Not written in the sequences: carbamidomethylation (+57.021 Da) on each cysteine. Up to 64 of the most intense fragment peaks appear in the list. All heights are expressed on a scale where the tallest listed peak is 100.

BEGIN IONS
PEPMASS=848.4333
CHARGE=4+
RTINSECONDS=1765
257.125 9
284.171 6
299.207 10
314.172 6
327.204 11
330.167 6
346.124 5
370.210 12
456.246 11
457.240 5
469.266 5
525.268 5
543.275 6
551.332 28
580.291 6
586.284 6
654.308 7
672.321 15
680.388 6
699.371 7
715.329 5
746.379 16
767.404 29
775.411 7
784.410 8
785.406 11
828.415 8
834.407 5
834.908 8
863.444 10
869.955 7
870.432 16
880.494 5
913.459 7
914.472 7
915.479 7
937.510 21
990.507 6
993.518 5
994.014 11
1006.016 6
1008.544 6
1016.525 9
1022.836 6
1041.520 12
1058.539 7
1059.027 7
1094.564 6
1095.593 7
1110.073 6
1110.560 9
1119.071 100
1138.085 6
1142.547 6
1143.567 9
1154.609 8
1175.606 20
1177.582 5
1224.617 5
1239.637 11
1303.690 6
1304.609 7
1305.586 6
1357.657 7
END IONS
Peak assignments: 284.171: y2, 551.332: y5, 767.404: y7, 880.494: y8, 937.510: y9, 469.266: y9^2, 1008.544: y10, 1095.593: y11, 1224.617: y12, 1006.016: y19^2, 1119.071: y21^2, 746.379: y21^3, 1175.606: y22^2, 1239.637: y23^2, 327.204: b4, 456.246: b5, 543.275: b6, 672.321: b7, 785.406: b8, 913.459: b9, 1041.520: b10, 1154.609: b11, 1110.073: y21-H2O^2, 1110.560: y21-NH3^2, 525.268: b6-H2O, 654.308: b7-H2O, 299.207: a4, 257.125: internal-QQ, 314.172: internal-ALE, 330.167: internal-LES, 346.124: internal-ESE, 370.210: internal-IQQ
Peptide candidates:
1. AAALESEIQQLPESERPGFLESAGLSEPGLHK [near certain]
Modifications: none
Mass error: -1.8 ppm
Protein match: Ribosome-binding ATPase YchF (ychF, Q1DF97)
Protein positions: 243-274

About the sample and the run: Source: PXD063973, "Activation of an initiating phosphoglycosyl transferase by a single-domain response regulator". Species sampled: Myxococcus xanthus DK 1622. Experimental condition: strain: DK1622 background; material: cells. Enzyme: trypsin. Spectra were acquired by HCD fragmentation; the instrument was Orbitrap Exploris 480.